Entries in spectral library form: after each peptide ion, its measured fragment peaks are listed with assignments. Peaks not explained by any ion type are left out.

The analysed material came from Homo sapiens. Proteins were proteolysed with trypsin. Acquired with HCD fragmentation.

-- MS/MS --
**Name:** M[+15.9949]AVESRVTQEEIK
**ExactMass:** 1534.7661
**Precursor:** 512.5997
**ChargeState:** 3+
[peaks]
101.072, 7.9 Imm-Q
102.056, 25.6 Imm-E
104.053, 3.6 Imm-M
129.103, 64.8 y(1)-H2O
130.087, 62.0 y(1)-NH3
147.114, 87.0 y(1)
155.082, 10.2 b(2)-CH4SO
191.086, 37.8 a(2)
219.081, 19.1 b(2)
242.187, 3.6 y(2)-H2O
254.151, 7.2 b(3)-CH4SO
260.198, 41.5 y(2)
318.149, 8.4 b(3)
371.231, 9.6 y(3)-H2O
491.266, 100.0 precursor-CH4SO^3
518.285, 2.7 y(4)
545.300, 34.3 y(9)^2
600.821, 3.5 y(10)-H2O^2
601.314, 3.3 y(10)-NH3^2
609.823, 47.1 y(10)^2
659.358, 64.7 y(11)^2
694.876, 31.0 y(12)^2
Confidence: 0.99

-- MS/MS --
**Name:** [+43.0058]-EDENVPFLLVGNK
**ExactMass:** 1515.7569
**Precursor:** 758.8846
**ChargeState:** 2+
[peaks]
102.055, 30.1 Imm-E
120.081, 38.1 Imm-F
129.102, 21.9 y(1)-H2O
145.061, 21.5 a(1)
147.113, 11.9 y(1)
173.056, 57.3 b(1)
261.156, 7.5 y(2)
270.072, 5.7 b(2)-H2O
288.082, 37.3 b(2)
301.151, 5.5 y(3)-NH3
318.177, 34.5 y(3)
341.109, 10.4 internal-DEN-H2O
358.212, 58.4 internal-PFL
359.119, 45.9 internal-DEN
389.129, 4.3 a(3)
399.115, 4.3 b(3)-H2O
417.124, 23.7 b(3)
417.245, 35.8 y(4)
444.270, 4.4 y(8)^2
457.280, 4.5 internal-VPFL
458.187, 5.8 internal-DENV
471.296, 40.2 internal-PFLL
530.330, 27.1 y(5)
531.168, 15.6 b(4)
570.365, 17.9 internal-PFLLV
613.211, 8.2 b(5)-NH3
630.236, 22.6 b(5)
643.415, 12.9 y(6)
790.483, 5.1 y(7)
870.508, 6.5 y(8)-NH3
887.535, 100.0 y(8)
986.598, 6.0 y(9)
1100.648, 5.1 y(10)
Confidence: 0.99

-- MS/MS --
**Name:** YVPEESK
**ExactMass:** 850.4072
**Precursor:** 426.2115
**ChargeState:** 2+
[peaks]
136.076, 75.6 Imm-Y
147.113, 3.2 y(1)
227.103, 17.6 internal-PE
234.145, 4.2 y(2)
235.144, 71.9 a(2)
263.139, 3.8 b(2)
295.146, 21.1 y(5)^2
345.176, 8.9 y(3)-H2O
356.147, 19.7 internal-PEE
363.187, 4.3 y(3)
443.176, 4.2 internal-PEES
492.233, 6.1 y(4)
589.284, 100.0 y(5)
Confidence: 0.99